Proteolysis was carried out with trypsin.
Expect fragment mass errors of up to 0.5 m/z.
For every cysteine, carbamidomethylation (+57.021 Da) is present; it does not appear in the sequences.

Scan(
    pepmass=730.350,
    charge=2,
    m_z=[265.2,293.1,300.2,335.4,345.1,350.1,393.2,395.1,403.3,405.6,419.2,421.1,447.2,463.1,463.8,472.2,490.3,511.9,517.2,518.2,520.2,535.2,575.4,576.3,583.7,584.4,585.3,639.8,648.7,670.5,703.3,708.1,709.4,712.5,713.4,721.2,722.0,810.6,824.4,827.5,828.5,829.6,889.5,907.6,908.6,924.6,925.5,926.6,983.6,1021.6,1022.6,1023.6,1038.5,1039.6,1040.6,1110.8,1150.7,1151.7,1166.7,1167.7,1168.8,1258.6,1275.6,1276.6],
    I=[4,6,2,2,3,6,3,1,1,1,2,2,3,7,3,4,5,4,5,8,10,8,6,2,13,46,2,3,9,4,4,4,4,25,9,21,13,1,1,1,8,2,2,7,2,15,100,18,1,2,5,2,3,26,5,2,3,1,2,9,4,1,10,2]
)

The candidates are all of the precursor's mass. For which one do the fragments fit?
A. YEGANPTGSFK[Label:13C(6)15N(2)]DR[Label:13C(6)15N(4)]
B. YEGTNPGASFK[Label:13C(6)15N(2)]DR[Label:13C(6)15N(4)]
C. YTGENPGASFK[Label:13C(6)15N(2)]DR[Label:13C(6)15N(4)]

Select A (YEGANPTGSFK[Label:13C(6)15N(2)]DR[Label:13C(6)15N(4)]). Matched b and y ions by option: 17 for A, 10 for B and 6 for C.

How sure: confident
Ions assigned: y8+ at 925.5, y11++ at 584.4, y9+ at 1039.6, prec-H2O++ at 721.2, y8+ 13C at 926.6, y9++ at 520.2, b12+ at 1275.6, y11+ at 1167.7, y12++ at 648.7, y7+ at 828.5, b5-NH3+ at 518.2, b5+ at 535.2, y8-H2O+ at 907.6, b2+ at 293.1, b3+ at 350.1, y9+ 13C at 1040.6, b5-H2O+ at 517.2, a2+ at 265.2, y5+ at 670.5, y6-H2O+ at 709.4, y11+ 13C at 1168.8, y11-NH3+ at 1150.7, a4+ at 393.2, b12+ 13C at 1276.6, y7+ 13C at 829.6, y2+ at 300.2, y9-H2O+ at 1021.6, y11-NH3+ 13C at 1151.7, b12-NH3+ at 1258.6